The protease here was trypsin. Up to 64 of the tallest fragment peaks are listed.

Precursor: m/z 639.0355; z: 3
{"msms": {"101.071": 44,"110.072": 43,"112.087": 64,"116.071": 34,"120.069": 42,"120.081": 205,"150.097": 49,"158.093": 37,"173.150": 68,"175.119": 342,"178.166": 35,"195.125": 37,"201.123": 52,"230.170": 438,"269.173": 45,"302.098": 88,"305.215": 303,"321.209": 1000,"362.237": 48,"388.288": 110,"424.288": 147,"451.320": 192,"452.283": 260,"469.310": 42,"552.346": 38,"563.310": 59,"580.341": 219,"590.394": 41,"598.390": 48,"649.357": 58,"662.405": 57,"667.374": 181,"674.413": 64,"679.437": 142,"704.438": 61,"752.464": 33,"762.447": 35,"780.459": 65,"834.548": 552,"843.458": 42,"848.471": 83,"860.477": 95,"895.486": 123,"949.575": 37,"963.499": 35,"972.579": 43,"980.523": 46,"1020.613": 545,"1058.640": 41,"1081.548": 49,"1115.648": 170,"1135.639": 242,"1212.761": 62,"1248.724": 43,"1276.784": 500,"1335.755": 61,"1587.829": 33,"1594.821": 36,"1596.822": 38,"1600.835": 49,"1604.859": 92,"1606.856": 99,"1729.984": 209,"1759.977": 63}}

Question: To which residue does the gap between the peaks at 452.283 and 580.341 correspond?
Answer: Gap of 128.058 observed, consistent with residue mass 128.059 for glutamine (Q).

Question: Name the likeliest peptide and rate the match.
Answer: (+304.21)-FQSLN(+0.98)ADINK(+304.21)R [99%]

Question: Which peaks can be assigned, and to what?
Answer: 175.119: y1, 834.548: y4, 949.575: y5, 1020.613: y6, 1135.639: y7, 1248.724: y8, 1335.755: y9, 452.283: b1, 580.341: b2, 667.374: b3, 780.459: b4, 895.486: b5, 1081.548: b7, 158.093: y1-NH3, 590.394: y2-NH3, 704.438: y3-NH3, 563.310: b2-NH3, 649.357: b3-H2O, 762.447: b4-H2O, 424.288: a1, 552.346: a2, 752.464: a4, 201.123: SL internal, 302.098: N(+0.98)AD internal, 101.071: imm(Q), 112.087: imm(R-NH3), 120.081: imm(F), 305.215: intact tag

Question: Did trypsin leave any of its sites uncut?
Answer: Number missed: 1, directly after K10.

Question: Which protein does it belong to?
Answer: Leukocyte elastase inhibitor (SERPINB1, P30740), residues 70 to 80.